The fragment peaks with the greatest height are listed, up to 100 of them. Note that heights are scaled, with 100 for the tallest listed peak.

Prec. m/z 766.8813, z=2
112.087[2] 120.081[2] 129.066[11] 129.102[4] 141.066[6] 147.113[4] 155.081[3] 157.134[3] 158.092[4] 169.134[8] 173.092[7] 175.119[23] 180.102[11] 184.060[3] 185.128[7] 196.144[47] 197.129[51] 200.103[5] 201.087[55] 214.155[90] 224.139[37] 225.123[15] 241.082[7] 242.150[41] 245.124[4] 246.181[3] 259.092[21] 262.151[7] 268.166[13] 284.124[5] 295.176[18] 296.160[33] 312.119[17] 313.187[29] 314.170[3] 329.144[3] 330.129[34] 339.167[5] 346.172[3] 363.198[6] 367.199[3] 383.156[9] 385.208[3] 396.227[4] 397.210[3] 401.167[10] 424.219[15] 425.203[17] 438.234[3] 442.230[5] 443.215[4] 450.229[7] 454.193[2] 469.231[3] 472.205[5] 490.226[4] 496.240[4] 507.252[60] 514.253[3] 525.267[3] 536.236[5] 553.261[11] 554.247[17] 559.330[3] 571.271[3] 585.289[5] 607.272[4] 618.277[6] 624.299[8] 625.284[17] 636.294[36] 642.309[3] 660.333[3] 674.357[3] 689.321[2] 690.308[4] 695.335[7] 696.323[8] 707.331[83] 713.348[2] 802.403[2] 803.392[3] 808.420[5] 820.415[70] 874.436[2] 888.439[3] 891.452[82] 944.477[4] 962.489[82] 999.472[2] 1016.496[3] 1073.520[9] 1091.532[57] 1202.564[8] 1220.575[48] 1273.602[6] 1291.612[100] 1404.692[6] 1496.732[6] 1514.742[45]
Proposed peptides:
1) QLAEEAALAEGSTSR (0.99)
Elemental formula: C62H105N19O26 | Precursor error: +0.2 ppm | Backbone bonds with an ion: 14 of 14 | Measured neutral mass: 1531.748 Da | Order taken from the database: none
Peak identities: y1 at 175.119, y2 at 262.151, y3 at 363.198, y4 at 450.229, y5 at 507.252, y6 at 636.294, y7 at 707.331, y8 at 820.415, y9 at 891.452, y10 at 962.489, y11 at 1091.532, y12 at 1220.575, y13 at 1291.612, y14 at 1404.692, b2 at 242.150, b3 at 313.187, b4 at 442.230, b5 at 571.271, b6 at 642.309, b7 at 713.348, y1-NH3 at 158.092, y2-NH3 at 245.124, y3-NH3 at 346.172, y5-NH3 at 490.226, y6-H2O at 618.277, y7-H2O at 689.321, y7-NH3 at 690.308, y8-H2O at 802.403, y8-NH3 at 803.392, y10-H2O at 944.477, y11-H2O at 1073.520, y12-H2O at 1202.564, y13-H2O at 1273.602, b2-H2O at 224.139, b2-NH3 at 225.123, b3-H2O at 295.176, b3-NH3 at 296.160, b4-H2O at 424.219, b4-NH3 at 425.203, b5-H2O at 553.261, b5-NH3 at 554.247, b6-H2O at 624.299, b6-NH3 at 625.284, b7-H2O at 695.335, b7-NH3 at 696.323, b8-H2O at 808.420, a2 at 214.155, internal-LA-CO at 157.134, internal-AE-CO at 173.092, internal-LA at 185.128, internal-AE at 201.087, internal-EE-H2O at 241.082, internal-EE at 259.092, internal-AEE-H2O at 312.119, internal-LAE at 314.170, internal-AEE at 330.129, internal-EAAL at 385.208, internal-AEEA at 401.167, internal-LAEE at 443.215, Imm-R-NH3 at 112.087

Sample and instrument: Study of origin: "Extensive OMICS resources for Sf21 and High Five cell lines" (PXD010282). Species in the dataset: Spodoptera frugiperda and Trichoplusia ni. The sample: strain: Sf21; material: cells; extract: tryptic peptides, high pH reversed-phase prefractionated; method: MaxQuant Andromeda peak list, HCD FTMS. The protease here was trypsin. Peaks come from MaxQuant's processed lists, in which most multiply charged fragments are given as 1+.